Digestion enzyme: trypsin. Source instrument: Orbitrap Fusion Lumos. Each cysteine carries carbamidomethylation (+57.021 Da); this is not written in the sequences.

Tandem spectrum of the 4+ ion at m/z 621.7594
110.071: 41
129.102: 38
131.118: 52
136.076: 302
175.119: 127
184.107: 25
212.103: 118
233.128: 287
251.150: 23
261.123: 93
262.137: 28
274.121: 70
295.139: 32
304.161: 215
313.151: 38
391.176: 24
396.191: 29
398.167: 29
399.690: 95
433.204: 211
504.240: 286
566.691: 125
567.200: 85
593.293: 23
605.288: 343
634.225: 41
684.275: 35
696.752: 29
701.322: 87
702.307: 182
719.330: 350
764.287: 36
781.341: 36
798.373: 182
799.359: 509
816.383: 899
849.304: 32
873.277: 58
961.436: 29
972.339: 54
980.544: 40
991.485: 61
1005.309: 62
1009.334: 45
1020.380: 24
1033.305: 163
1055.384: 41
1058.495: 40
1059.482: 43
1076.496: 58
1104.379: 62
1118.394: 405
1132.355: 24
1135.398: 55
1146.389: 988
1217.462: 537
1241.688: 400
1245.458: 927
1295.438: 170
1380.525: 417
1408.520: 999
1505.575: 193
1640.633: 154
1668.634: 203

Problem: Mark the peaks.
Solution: 175.119 = y1; 304.161 = y2; 433.204 = y3; 504.240 = y4; 605.288 = y5; 719.330 = y6; 816.383 = y7; 1076.496 = y9; 274.121 = b2; 849.304 = b6; 1009.334 = b7; 1146.389 = b8; 1245.458 = b9; 1408.520 = b10; 1505.575 = b11; 1668.634 = b12; 701.322 = y6-H2O; 702.307 = y6-NH3; 798.373 = y7-H2O; 799.359 = y7-NH3; 399.690 = y7-H2O²⁺; 961.436 = y8-H2O; 1058.495 = y9-H2O; 1059.482 = y9-NH3; 1118.394 = a8; 1217.462 = a9; 1380.525 = a10; 1640.633 = a12; 184.107 = internal PN-CO; 212.103 = internal PN; 233.128 = internal YP-CO; 261.123 = internal YP; 295.139 = internal PNT-H2O; 313.151 = internal PNT; 110.071 = imm(H); 136.076 = imm(Y)

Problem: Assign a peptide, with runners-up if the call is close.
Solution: ICDCYHCHVYPYPNTAEER 99%

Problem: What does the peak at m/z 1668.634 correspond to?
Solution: That peak, m/z 1668.634, is b12: the first 12 residues (ICDCYHCHVYPY), charge 1+.

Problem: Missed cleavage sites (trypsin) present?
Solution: None.

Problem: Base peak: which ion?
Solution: Identity of m/z 1408.520: b10 - the first 10 residues (ICDCYHCHVY), charge 1+.

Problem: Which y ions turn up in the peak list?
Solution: y1, y2, y3, y4, y5, y6, y7 and y9.